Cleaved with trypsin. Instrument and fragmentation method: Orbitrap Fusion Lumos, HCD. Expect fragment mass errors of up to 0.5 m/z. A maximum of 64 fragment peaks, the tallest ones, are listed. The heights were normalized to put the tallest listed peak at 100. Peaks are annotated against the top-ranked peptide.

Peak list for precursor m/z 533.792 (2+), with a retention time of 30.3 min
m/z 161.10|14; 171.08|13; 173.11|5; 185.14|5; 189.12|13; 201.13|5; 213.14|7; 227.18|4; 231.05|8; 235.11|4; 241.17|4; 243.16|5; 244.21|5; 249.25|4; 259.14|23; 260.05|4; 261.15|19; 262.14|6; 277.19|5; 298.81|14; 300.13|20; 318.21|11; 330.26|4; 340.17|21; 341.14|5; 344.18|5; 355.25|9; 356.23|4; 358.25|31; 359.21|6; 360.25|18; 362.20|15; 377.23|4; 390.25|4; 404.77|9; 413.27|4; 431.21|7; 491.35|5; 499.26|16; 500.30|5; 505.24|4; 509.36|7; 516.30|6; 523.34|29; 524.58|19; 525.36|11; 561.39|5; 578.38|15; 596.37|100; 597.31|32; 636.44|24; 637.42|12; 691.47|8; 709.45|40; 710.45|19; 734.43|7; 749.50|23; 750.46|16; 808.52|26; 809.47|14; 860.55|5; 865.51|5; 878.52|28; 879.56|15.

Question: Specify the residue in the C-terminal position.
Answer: Lysine [K].

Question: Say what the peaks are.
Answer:
mz,ion
261.15,y2
360.25,y3
523.34,y4
636.44,y5
749.50,y6
878.52,y7
189.12,b2
318.21,b3
431.21,b4
243.16,y2-18
244.21,y2-17
860.55,y7-18
171.08,b2-18
300.13,b3-18
413.27,b4-18
161.10,a2
516.30,a5
637.42,y5 isotope
879.56,y7 isotope

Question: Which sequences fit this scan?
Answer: STELLYVNK
Reliability: high, 99%

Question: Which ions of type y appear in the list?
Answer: y2, y3, y4, y5, y6 and y7.